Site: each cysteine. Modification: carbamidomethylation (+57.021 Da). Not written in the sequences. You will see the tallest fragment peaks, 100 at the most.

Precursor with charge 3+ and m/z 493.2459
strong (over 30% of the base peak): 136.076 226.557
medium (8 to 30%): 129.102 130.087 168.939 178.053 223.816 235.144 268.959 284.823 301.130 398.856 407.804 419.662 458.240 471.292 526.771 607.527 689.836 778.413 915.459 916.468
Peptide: VYYHHSGYPGGLK
Estimated probability: 0.90
Also possible: none found
Molecular formula: C70H96N18O18
Precursor error: +0.6 ppm
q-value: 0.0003
Observed mass: 1476.716 Da
Ion assignments: 129.102 y1-H2O, 130.087 y1-NH3, 136.076 imm Y, 235.144 a2, 301.130 internal-YH, 458.240 y9++, 471.292 y5, 526.771 y10++, 689.836 y12++, 778.413 y8, 915.459 y9

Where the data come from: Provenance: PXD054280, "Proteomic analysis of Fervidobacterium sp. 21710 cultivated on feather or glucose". Sample conditions: organism: Fervidobacterium sp; strain: DSM 21710; genome: CP126500. Cleavage enzyme: trypsin. Data acquired on Orbitrap Exploris 480.